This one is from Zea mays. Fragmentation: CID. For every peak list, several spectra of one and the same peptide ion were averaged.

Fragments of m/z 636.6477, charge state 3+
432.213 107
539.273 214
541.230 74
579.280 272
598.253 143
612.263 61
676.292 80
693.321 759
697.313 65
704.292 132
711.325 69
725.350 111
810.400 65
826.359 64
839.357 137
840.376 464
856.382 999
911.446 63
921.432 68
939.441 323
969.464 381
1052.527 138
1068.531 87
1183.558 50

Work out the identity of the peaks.
432.21 (y3 +EQR), 579.28 (y4 +F), 693.32 (y5 +N), 856.38 (y6 +Y), 969.46 (y7 +L), 1068.53 (y8 +V), 1183.56 (y9 +D), 539.27 (b6), 725.35 (b7 +W), 840.38 (b8 +D), 939.44 (b9 +V), 1052.53 (b10 +L), 676.29 (y5-NH3), 839.36 (y6-NH3), 921.43 (b9-H2O), 911.45 (a9), 541.23 (int. PAAWD)

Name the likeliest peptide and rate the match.
IEGPAAWDVLYNFEQR
Confidence: almost certain, 99%

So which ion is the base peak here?
m/z 856.382 is assigned as y6, that is, the last 6 residues (YNFEQR), charge 1+.

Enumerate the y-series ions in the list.
y3, y4, y5, y6, y7, y8 and y9.

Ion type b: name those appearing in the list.
b6, b7, b8, b9 and b10.

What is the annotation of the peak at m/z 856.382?
Ion: y6. m/z: 856.382. Corresponds to the last 6 residues (YNFEQR), charge 1+.